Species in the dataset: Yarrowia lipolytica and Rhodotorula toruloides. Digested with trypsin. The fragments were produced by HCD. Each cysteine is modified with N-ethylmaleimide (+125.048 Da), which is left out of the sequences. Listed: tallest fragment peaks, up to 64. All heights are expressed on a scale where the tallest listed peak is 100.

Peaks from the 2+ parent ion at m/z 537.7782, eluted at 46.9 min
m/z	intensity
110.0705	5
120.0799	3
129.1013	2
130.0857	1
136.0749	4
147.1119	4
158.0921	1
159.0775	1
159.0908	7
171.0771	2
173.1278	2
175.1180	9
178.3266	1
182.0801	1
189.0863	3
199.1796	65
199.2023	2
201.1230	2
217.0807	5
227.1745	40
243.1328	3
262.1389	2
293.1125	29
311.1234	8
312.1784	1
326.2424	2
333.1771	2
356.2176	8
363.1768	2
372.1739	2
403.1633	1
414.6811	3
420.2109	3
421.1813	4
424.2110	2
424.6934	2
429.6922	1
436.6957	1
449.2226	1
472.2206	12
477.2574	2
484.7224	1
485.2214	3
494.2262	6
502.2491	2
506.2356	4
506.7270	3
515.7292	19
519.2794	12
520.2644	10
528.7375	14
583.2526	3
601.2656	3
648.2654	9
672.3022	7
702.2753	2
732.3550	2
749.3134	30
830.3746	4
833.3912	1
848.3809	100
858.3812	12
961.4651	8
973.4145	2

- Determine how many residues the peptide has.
  Its length is 9 residues.

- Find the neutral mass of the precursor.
  That works out to 1073.542 Da: (m/z − 1.00728) × 2.

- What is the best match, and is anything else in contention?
  - LIVTCSADK [0.98]

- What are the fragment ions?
  129.1013: y1-18
130.0857: y1-17
147.1119: y1
159.0775: SA internal
173.1278: VT-28 internal
199.1796: a2
201.1230: VT internal
227.1745: b2
262.1389: y2
326.2424: b3
333.1771: y3
420.2109: y4
424.6934: y7^2+
648.2654: y5
749.3134: y6
830.3746: y7-18
848.3809: y7
961.4651: y8